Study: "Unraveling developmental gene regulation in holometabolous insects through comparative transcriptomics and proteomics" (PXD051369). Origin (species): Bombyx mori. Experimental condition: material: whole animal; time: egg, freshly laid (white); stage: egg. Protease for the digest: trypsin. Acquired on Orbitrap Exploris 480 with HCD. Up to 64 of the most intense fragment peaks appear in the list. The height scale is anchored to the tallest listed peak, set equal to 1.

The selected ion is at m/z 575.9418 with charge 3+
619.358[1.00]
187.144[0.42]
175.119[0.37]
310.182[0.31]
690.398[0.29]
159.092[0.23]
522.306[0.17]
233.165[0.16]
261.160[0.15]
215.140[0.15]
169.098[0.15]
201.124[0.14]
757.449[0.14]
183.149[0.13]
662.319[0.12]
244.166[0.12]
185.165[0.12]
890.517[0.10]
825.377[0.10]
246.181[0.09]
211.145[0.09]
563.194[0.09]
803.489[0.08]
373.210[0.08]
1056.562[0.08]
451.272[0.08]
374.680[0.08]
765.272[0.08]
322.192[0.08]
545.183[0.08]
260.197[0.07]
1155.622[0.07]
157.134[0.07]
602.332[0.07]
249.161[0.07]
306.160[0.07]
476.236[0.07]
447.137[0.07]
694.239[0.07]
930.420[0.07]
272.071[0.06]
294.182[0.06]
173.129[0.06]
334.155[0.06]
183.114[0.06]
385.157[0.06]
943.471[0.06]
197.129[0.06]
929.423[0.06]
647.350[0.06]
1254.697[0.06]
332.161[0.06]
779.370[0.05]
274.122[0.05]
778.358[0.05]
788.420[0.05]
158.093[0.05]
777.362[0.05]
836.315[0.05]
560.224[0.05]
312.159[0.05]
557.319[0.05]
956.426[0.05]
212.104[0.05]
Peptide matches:
  EC[Carbamidomethyl]LC[Carbamidomethyl]MAASLAPAYLR	almost certain, 99%
Calculated mass: 1724.8048 Da; Precursor mass error: -0.7 ppm; Intensity explained: 50%; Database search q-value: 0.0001; Species: Bombyx mori; Stretches of unproven order: E1-L3, Y13-L14
Interpreted peaks:
y1-NH3 158.093
internal AP 169.098
internal SL-CO 173.129
y1 175.119
internal SL-H2O 183.114
internal SL 201.124
b2-H2O 272.071
internal C[Carbamidomethyl]L 274.122
y5++ 310.182
internal PAY 332.161
b3-H2O 385.157
y3 451.272
y4 522.306
b4-H2O 545.183
b4 563.194
y5-NH3 602.332
y5 619.358
y12++ 662.319
y6 690.398
b5 694.239
b6 765.272
y7 803.489
b7 836.315
y8 890.517